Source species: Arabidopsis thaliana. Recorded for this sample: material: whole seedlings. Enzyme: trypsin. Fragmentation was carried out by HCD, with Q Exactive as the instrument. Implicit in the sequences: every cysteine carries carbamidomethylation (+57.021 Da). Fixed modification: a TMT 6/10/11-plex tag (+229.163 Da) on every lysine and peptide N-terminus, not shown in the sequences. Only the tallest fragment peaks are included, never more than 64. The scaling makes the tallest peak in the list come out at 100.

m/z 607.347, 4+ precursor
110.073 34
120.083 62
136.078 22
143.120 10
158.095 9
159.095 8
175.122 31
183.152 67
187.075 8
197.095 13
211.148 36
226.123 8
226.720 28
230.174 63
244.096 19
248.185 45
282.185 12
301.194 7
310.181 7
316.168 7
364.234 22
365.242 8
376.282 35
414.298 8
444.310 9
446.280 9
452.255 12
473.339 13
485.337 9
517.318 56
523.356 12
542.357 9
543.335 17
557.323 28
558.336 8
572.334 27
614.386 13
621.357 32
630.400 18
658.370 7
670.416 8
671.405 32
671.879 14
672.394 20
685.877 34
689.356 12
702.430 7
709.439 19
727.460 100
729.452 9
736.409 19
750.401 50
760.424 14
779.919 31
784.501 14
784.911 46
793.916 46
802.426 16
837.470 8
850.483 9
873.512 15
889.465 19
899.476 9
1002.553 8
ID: GFERPSPIQEESIPIALTGR
Reliability: firm, 99%
PTMs: only the fixed ones
Formula: C105[13C]4H177N28[15N]O33
Calculated monoisotopic mass: 2425.3168 Da
Matched intensity: 53%
Order taken from the database: G1-S6, P7-I8, L17-G19
Peaks accounted for: imm. F at 120.083; y1-NH3 at 158.095; y1 at 175.122; internal PI-CO at 183.152; internal PI at 211.148; intact tag at 230.174; internal PIA at 282.185; y3-NH3 at 316.168; y7 2+ at 364.234; y4 at 446.280; b6 2+ at 452.255; y5 at 517.318; b8 2+ at 557.323; b9 2+ at 621.357; y6 at 630.400; b10 2+ at 685.877; y7 at 727.460; b11 2+ at 750.401; b12-H2O 2+ at 784.911; b12 2+ at 793.916